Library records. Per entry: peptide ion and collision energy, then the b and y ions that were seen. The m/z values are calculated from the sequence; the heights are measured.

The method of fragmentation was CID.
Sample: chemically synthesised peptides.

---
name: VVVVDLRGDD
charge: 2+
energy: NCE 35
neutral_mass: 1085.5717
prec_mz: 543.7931
mz_array: [888.442,789.374,690.305,199.144,298.213,444.725,397.281,477.274,512.308,575.278,781.493,462.194,345.656,494.259,306.093,625.392,953.541,987.511,391.250,395.190]
intensity_array: [100,48,37,28,21,21,16,13,10,10,9,7,4,4,3,3,3,2,1,1]
ion: ["y8","y7","y6","b2","b3","y8(2+)","b4","b9(2+)","b5","y5","b7","y4","y6(2+)","y9(2+)","y3","b6","b9","y9","b7(2+)","y7(2+)"]

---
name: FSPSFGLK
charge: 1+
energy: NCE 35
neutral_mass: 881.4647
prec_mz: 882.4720
mz_array: [648.372,736.366,464.287,317.218,735.404,551.319,623.282,332.160,566.261]
intensity_array: [100,15,11,8,7,4,4,2,2]
ion: ["y6","b7","y4","y3","y7","y5","b6","b3","b5"]

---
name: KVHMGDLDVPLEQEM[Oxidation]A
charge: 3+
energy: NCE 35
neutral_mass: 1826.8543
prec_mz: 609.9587
mz_array: [498.253,869.911,833.371,668.318,796.393,448.718,731.872,995.498,546.779,237.090,603.321,494.192,366.133,896.429,277.149,736.318,391.205,496.270,623.234,932.439,334.663]
intensity_array: [100,54,47,37,37,20,20,19,10,8,7,6,4,4,3,3,2,2,2,2,1]
ion: ["b9(2+)","b15(2+)","y7","b6","b14(2+)","b8(2+)","b13(2+)","b9","b10(2+)","y2","b11(2+)","y4","y3","b8","b5(2+)","y6","b7(2+)","b4","y5","y8","b6(2+)"]

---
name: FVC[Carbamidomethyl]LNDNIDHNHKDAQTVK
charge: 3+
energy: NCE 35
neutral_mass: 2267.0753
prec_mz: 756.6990
mz_array: [1011.958,874.919,931.461,589.307,817.898,1061.492,407.175,546.325,646.821,861.886,247.144,661.352,703.363,520.259,740.325,760.384,789.446,1177.607,246.181,463.756,926.505,1091.483,634.302,804.373,961.434,1040.548]
intensity_array: [100,42,40,15,11,11,10,7,5,5,4,4,4,3,3,3,3,3,2,2,2,2,1,1,1,1]
ion: ["b17(2+)","y15(2+)","y16(2+)","y10(2+)","y14(2+)","b18(2+)","b3","y5","y11(2+)","b14(2+)","b2","y6","y12(2+)","b4","b12(2+)","y13(2+)","y7","y10","y2","y8(2+)","y8","b9","b5","b13(2+)","b16(2+)","y9"]

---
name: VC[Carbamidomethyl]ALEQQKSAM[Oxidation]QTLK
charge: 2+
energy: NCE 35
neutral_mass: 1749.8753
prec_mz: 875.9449
mz_array: [794.408,746.350,922.503,1178.620,710.877,826.411,829.387,1050.561,1307.662,331.143,573.270,636.339,701.329,707.376,957.482,1044.514,1115.551,1491.693,361.245,444.228]
intensity_array: [100,67,33,33,25,25,25,25,25,17,17,17,17,17,17,17,17,17,8,8]
ion: ["y7","b13(2+)","y8","y10","y12(2+)","y14(2+)","b7","y9","y11","b3","b5","y5","b6","y6","b8","b9","b10","b13","y3","b4"]

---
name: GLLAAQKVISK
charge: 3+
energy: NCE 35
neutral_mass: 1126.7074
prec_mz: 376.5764
mz_array: [479.308,422.766,171.113,387.248,284.197,347.229,391.250,341.716,355.234,446.297,682.425]
intensity_array: [100,75,37,16,10,10,8,6,4,4,2]
ion: ["y9(2+)","y8(2+)","b2","y7(2+)","b3","y3","b8(2+)","b7(2+)","b4","y4","b7"]

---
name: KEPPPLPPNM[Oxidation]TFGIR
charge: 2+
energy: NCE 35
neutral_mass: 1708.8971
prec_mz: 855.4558
mz_array: [726.887,1048.524,678.361,791.408,524.766,629.834,662.387,759.440,1258.661,1355.714,492.293]
intensity_array: [100,14,12,10,5,3,3,2,2,2,1]
ion: ["y13(2+)","y9","y12(2+)","y14(2+)","y9(2+)","y11(2+)","b6","b7","y11","y12","y4"]